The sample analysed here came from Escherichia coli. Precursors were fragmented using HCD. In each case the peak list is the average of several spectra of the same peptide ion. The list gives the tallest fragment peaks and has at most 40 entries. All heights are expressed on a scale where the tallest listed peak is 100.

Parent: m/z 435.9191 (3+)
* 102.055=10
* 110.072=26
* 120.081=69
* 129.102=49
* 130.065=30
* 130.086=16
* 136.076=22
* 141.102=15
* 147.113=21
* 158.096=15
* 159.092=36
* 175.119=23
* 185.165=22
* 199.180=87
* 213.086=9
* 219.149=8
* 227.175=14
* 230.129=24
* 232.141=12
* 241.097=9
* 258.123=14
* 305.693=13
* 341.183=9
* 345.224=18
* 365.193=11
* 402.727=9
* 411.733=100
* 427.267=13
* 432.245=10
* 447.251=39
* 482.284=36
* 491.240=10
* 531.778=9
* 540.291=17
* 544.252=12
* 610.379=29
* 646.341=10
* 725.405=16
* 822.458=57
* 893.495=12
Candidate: IIWAPDKHLGR, firm
Mods: none | Monoisotopic mass: 1304.7353 Da | Share of listed intensity explained: 63% | Backbone bonds with an ion: 9 of 10 | Protein: Quinolinate synthase (nadA, P11458) | Residues the ladder does not order: none
Assigned peaks: 175.119 -> y(1); 232.141 -> y(2); 345.224 -> y(3); 482.284 -> y(4); 610.379 -> y(5); 305.693 -> y(5) 2+; 725.405 -> y(6); 822.458 -> y(7); 411.733 -> y(7) 2+; 893.495 -> y(8); 447.251 -> y(8) 2+; 540.291 -> y(9) 2+; 227.175 -> b(2); 402.727 -> y(7)-H2O 2+; 531.778 -> y(9)-NH3 2+; 199.180 -> a(2); 213.086 -> int PD; 230.129 -> int WA-CO; 258.123 -> int WA; 341.183 -> int PDK; 110.072 -> immonium H; 159.092 -> immonium W